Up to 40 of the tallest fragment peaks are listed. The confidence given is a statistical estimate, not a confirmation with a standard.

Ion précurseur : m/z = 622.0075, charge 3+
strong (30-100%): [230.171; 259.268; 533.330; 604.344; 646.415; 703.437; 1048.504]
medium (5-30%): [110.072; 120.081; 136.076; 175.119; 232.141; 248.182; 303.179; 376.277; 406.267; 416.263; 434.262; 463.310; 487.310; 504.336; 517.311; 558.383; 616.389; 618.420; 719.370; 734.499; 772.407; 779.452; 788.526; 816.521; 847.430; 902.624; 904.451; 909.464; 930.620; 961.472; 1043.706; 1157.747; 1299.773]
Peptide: [TMT6plex]-GFVLGISGGQDSTLAGR, probability 99%
Mods: a TMT 6/10/11-plex tag on the N-terminus
Elemental formula: C78[13C]4H135N22[15N]O26
Intensity explained: 59%
Bonds covered: 15 of 16
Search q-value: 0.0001
From protein: NH(3)-dependent NAD(+) synthetase (nadE, P08164)
Residues: 41-57
Neutral mass: 1863.001 Da
Residues whose order the peaks leave open: G1-F2
Ion assignments:
  120.08 imm F
  175.12 y1
  230.17 tag ion
  232.14 y2
  303.18 y3
  406.27 a2
  416.26 y4
  434.26 b2
  517.31 y5
  533.33 b3
  604.34 y6
  618.42 a4
  646.42 b4
  703.44 b5
  719.37 y7
  788.53 a6
  816.52 b6
  847.43 y8
  904.45 y9
  961.47 y10
  1048.50 y11

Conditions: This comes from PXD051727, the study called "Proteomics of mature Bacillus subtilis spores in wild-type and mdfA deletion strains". This one is from Bacillus subtilis PY79. The sample: strain: PY79; material: mature spores; extract: high pH reversed-phase peptide fraction; fraction: 6. The enzyme used for digestion was trypsin. Mass spectrometer: Orbitrap Fusion.